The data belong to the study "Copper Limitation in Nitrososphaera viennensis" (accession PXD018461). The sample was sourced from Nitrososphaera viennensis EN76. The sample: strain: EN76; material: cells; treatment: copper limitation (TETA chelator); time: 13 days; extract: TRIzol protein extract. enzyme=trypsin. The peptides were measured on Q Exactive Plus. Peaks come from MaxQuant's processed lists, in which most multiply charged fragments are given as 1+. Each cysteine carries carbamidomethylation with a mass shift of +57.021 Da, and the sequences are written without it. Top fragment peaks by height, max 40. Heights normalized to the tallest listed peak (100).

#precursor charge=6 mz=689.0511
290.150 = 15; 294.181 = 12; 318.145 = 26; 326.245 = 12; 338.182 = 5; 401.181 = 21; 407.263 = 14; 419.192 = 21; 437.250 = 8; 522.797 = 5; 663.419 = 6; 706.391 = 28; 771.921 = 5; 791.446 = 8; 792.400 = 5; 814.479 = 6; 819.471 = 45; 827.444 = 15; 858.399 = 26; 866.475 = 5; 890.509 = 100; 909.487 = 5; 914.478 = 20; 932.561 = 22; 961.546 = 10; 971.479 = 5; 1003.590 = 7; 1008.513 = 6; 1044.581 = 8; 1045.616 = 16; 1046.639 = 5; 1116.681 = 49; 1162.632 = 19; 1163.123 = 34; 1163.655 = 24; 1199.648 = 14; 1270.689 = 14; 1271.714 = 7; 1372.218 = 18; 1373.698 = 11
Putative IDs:
1) IIVISHPTAIAPGYTPVLHAHTAQVAATISHFVSKIDPR | 0.60
Measured neutral mass: 4128.263 Da
Fragment ions: 326.25 -> b3, 663.42 -> b6, 814.48 -> y7, 932.56 -> b9, 961.55 -> y8, 1116.68 -> b11